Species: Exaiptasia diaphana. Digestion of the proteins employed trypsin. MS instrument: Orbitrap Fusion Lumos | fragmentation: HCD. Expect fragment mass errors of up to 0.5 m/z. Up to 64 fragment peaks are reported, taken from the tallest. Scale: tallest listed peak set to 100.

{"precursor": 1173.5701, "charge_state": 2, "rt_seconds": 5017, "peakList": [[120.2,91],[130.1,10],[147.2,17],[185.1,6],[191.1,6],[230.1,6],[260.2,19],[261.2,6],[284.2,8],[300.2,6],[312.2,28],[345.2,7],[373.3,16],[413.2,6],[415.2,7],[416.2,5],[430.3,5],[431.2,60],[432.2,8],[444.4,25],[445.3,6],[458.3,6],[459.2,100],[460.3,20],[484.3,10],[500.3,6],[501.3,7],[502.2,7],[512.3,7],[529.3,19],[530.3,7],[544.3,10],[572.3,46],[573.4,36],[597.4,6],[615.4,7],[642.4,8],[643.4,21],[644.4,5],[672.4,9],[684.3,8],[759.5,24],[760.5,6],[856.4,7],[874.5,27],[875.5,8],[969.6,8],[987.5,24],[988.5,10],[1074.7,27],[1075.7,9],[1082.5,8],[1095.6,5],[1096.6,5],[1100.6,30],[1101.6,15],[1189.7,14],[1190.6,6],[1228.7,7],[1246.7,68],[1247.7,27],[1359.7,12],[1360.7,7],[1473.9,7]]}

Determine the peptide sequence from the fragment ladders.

Precursor (2+) at m/z 1173.5701: neutral mass 2345.126 Da.

y series, read from the C-terminus, beginning at water plus a proton (19.018):
y1 147.2: +128.2 = K/Q
y2 260.2: +113.0 = L/I
y3 373.3: +113.1 = L/I
y4 444.4: +71.1 = A
y6 672.4: +228.0 = a gap that may be D + L/I, or E + V, or M + P, or N + N (this step gives no order)
y7 759.5: +87.1 = S
y8 874.5: +115.0 = D
y10 1074.7: +200.2 = a gap that may be A + E, or L/I + S, or T + V (this step gives no order)
y11 1189.7: +115.0 = D
y12 1246.7: +57.0 = G
y13 1359.7: +113.0 = L/I
y14 1473.9: +114.2 = N
MH+ exceeds the last y ion by 872.2, corresponding to residues not identified by this step

b ions: N-terminus first, starting mass one proton (1.007):
b ion 312.2: +311.2 = residues not identified by this step
b ion 459.2: +147.0 = F
b ion 572.3: +113.1 = L/I
b ion 643.4: +71.1 = A
b ion 1100.6: +457.2 = residues not identified by this step

Across the two ladders, b 643.4 to the complement of y 1473.9: 229.8 = a gap that may be D + D, or E + T, or M + V (this step gives no order)

Sequence with mass gaps: [gap 311.2]FLA[gap 229.8]NLGD[gap 200.2]DS[gap 228.0]ALL(K/Q). Mass does not tell L from I, so L stands for either.

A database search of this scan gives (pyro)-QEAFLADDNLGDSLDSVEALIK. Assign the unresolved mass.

- (pyro)-QEA: calculated 311.112, observed 311.2
- DD: calculated 230.054, observed 229.8
- SL: calculated 200.116, observed 200.2
- VE: calculated 228.111, observed 228.0
Total: 2345.127 Da calculated, 2345.126 Da from the precursor.

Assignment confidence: 99%
Assigned peaks:
imm. F	120.2
y1-NH3	130.1
y1	147.2
y2	260.2
a3	284.2
b3	312.2
y3	373.3
a4	431.2
y4	444.4
y4+i	445.3
b4	459.2
b4+i	460.3
a5	544.3
b5	572.3
a6	615.4
b6	643.4
b6+i	644.4
y6	672.4
y7	759.5
y7+i	760.5
b8-NH3	856.4
y8	874.5
y8+i	875.5
b9 or y9	987.5
y10	1074.7
y10+i	1075.7
b10-H2O	1082.5
b10	1100.6
b10+i	1101.6
y11	1189.7
y11+i	1190.6
y12-H2O	1228.7
y12	1246.7
y12+i	1247.7
y13	1359.7
y13+i	1360.7
y14	1473.9